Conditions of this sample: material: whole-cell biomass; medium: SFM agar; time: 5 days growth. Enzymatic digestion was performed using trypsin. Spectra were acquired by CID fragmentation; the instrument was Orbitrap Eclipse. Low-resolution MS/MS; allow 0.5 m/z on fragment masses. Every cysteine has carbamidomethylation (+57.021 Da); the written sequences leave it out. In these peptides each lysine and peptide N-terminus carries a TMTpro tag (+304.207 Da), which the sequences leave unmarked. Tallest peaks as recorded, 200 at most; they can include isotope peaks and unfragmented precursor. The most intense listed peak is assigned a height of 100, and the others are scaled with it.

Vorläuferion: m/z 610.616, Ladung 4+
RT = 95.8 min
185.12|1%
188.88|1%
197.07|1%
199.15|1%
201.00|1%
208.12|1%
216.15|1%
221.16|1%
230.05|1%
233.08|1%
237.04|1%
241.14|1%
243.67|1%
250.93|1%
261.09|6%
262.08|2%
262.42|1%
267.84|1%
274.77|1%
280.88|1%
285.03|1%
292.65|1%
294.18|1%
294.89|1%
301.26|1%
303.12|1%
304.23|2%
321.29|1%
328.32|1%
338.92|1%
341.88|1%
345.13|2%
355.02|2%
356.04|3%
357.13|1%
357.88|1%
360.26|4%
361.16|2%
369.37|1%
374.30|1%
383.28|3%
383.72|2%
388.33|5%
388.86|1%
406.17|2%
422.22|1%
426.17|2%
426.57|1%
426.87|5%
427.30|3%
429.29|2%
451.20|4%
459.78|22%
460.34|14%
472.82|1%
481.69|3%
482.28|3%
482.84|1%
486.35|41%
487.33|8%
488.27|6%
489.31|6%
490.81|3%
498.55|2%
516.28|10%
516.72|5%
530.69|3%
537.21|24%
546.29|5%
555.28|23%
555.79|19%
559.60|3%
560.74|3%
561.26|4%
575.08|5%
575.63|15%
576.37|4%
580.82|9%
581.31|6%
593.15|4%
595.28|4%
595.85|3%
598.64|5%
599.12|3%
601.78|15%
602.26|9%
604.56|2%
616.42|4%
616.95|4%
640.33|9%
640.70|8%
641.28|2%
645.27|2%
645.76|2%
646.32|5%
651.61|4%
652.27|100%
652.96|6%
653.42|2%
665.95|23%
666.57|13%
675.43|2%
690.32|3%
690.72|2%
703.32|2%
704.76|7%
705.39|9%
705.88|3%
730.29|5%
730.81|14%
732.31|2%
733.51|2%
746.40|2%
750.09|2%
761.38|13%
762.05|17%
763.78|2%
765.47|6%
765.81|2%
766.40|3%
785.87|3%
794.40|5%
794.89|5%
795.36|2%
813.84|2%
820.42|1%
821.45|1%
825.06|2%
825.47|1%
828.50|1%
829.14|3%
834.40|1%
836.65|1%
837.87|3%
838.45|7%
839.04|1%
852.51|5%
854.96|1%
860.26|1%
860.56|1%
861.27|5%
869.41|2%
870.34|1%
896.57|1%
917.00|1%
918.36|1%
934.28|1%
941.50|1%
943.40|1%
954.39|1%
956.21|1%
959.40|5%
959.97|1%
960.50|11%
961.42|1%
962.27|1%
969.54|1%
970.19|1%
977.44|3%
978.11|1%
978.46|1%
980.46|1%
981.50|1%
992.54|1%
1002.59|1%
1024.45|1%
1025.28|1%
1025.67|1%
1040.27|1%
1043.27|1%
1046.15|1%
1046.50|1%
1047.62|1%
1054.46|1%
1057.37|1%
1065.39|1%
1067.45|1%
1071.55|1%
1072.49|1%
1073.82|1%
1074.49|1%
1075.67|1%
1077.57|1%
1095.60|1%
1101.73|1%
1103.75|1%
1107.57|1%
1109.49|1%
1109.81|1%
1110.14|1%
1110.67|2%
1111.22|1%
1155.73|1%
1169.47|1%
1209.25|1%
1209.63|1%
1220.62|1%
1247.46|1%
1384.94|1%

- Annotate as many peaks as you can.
  y4	486.35
y5^2+	459.78
y6^2+	516.28
y7^2+	580.82
y8^2+	616.42
y9^2+	665.95
y10^2+	730.81
b3	652.27
b4	765.47
b5	852.51
b7^2+	555.28
b9^2+	640.33
b11^2+	761.38
y4 iso1	487.33

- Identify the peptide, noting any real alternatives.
  LAYLSQEVAELKPTLR (confidence 99%)